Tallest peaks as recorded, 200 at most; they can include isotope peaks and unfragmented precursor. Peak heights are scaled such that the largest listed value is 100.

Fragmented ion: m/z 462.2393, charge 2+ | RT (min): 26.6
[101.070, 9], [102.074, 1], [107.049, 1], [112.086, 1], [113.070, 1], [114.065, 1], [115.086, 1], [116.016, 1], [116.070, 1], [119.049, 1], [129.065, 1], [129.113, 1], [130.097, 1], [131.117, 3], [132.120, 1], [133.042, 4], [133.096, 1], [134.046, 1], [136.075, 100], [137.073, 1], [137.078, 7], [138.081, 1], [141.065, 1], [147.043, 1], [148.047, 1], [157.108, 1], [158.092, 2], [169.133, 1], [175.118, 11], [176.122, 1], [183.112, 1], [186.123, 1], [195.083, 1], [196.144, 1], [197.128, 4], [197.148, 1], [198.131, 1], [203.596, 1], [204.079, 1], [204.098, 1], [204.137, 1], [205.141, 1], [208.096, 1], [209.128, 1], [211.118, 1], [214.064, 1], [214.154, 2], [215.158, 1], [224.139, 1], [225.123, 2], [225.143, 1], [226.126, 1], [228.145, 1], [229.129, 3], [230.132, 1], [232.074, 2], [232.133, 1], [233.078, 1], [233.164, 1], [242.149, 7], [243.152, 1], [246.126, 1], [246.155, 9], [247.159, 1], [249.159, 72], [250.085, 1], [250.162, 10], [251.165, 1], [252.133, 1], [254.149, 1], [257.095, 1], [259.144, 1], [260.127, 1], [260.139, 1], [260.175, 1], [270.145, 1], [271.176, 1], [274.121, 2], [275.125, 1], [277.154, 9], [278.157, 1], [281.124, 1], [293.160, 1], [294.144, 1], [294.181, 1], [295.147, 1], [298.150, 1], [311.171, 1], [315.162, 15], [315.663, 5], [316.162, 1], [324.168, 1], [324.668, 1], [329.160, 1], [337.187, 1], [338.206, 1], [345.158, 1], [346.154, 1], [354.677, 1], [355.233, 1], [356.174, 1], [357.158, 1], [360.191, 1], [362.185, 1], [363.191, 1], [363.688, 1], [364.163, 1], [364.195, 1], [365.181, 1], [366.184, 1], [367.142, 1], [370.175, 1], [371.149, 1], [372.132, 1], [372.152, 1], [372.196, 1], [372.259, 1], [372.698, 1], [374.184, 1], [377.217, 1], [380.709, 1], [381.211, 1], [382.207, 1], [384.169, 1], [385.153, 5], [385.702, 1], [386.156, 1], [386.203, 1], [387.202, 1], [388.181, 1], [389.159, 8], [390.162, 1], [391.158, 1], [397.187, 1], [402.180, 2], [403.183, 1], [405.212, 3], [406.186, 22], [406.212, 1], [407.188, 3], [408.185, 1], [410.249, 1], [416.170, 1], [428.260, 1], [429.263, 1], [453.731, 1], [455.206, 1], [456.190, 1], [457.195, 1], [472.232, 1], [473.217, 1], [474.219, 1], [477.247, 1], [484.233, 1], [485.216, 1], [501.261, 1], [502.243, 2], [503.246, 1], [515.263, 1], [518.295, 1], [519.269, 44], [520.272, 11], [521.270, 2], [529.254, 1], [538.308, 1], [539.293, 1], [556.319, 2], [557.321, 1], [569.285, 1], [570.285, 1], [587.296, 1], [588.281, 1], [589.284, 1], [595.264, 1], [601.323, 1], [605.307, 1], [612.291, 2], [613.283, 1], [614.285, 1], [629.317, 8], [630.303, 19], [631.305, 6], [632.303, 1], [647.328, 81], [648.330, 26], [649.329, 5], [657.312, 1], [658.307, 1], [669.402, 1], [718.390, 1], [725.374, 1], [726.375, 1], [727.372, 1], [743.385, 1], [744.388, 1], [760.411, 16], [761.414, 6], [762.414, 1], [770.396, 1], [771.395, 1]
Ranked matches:
1) YLQLC(+57.02)AR, probability 99%
PTMs: carbamidomethylation on C5 | Precursor mass error: -5.9 ppm | From protein: oxoglutarate dehydrogenase (succinyl-transferring) (kgd, A5FKI2) | Location: 731-737 | Taxon: Flavobacterium johnsoniae | Measured neutral mass: 922.464 Da | Order taken from the database: none
Fragment annotation: 136.075 is immonium Y, 647.328 is y5, 249.159 is a2, 519.269 is y4, 648.330 is y5 isotope, 406.186 is y3, 630.303 is y5-17, 760.411 is y6, 520.272 is y4 isotope, 175.118 is y1, 250.162 is a2 isotope, 101.070 is immonium Q, 277.154 is b2, 246.155 is y2, 389.159 is y3-17, 137.078 is immonium Y isotope, 242.149 is internal-LQ, 761.414 is y6 isotope, 631.305 is y5-17 isotope, 649.329 is y5 2nd isotope, 133.042 is immonium C(cam), 407.188 is y3 isotope, 405.212 is b3, 229.129 is y2-17, 214.154 is internal-LQ-28, 502.243 is y4-17, 232.074 is internal-C(+57.02)A, 274.121 is internal-LC(+57.02), 158.092 is y1-17, 402.180 is internal-QLC(+57.02), 278.157 is b2 isotope, 390.162 is y3-17 isotope, 762.414 is y6 2nd isotope, 632.303 is y5-17 2nd isotope, 743.385 is y6-17, 406.212 is b3 isotope, 204.079 is internal-C(+57.02)A-28, 247.159 is y2 isotope, 473.217 is internal-QLC(+57.02)A, 243.152 is internal-LQ isotope, 112.086 is immonium R-17, 176.122 is y1 isotope, 355.233 is internal-LQL, 372.196 is y6-17(2+), 380.709 is y6(2+), 345.158 is internal-LC(+57.02)A, 324.168 is y5(2+), 503.246 is y4-17 isotope, 744.388 is y6-17 isotope, 246.126 is internal-LC(+57.02)-28, 251.165 is a2 2nd isotope, 157.108 is y1-18, 102.074 is immonium Q isotope, 403.183 is internal-QLC(+57.02) isotope, 388.181 is b3-17, 260.139 is y4(2+), 387.202 is b3-18, 372.698 is y6-17(2+) isotope, 377.217 is a3, 381.211 is y6(2+) isotope, 215.158 is internal-LQ-28 isotope, 230.132 is y2-17 isotope, 518.295 is b4, 129.113 is immonium R, 324.668 is y5(2+) isotope, 275.125 is internal-LC(+57.02) isotope, 474.219 is internal-QLC(+57.02)A isotope, 134.046 is immonium C(cam) isotope, 501.261 is y4-18, 515.263 is internal-LQLC(+57.02), 233.078 is internal-C(+57.02)A isotope, 228.145 is y2-18, 138.081 is immonium Y 2nd isotope, 453.731 is precursor-17(2+), 259.144 is b2-18

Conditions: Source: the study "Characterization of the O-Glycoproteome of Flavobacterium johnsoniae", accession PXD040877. Sample organism: Flavobacterium johnsoniae UW101. Sample conditions: strain: UW101; material: soluble fraction; extract: SDS-PAGE gel bands, trypsin digest. The proteins were cleaved with trypsin. Spectra were acquired on Orbitrap Fusion Lumos.